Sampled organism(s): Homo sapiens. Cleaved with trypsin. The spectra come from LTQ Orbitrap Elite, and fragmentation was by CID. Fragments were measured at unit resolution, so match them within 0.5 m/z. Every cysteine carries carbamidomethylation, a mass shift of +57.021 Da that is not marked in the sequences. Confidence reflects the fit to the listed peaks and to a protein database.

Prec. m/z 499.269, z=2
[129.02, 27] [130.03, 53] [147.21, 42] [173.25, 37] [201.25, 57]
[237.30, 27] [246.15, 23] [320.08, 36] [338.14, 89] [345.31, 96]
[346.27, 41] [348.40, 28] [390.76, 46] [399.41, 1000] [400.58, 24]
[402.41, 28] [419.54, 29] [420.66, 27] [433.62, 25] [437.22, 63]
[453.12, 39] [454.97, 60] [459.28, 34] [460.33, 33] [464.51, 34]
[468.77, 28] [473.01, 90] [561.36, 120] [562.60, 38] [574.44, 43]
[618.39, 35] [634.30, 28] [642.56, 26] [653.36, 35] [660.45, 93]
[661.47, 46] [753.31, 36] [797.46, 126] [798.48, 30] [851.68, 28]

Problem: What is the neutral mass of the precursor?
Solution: A neutral mass of 996.523 Da follows from (m/z − 1.00728) × 2.

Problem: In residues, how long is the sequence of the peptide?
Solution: It contains 9 residues.

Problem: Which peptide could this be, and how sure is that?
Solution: AEHVTDVVK (confidence 99%)

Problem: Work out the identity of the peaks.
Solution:
399.41 y7++
797.46 y7
561.36 y5
345.31 y3
660.45 y6
338.14 b3
437.22 b4
201.25 b2
661.47 y6 isotope
147.21 y1
173.25 a2
653.36 b6
798.48 y7 isotope
246.15 y2

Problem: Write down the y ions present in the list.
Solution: y1, y2, y3, y5, y6 and y7.

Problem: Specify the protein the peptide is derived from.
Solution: Tumor protein p73 (TP73, O15350), residues 184 to 192.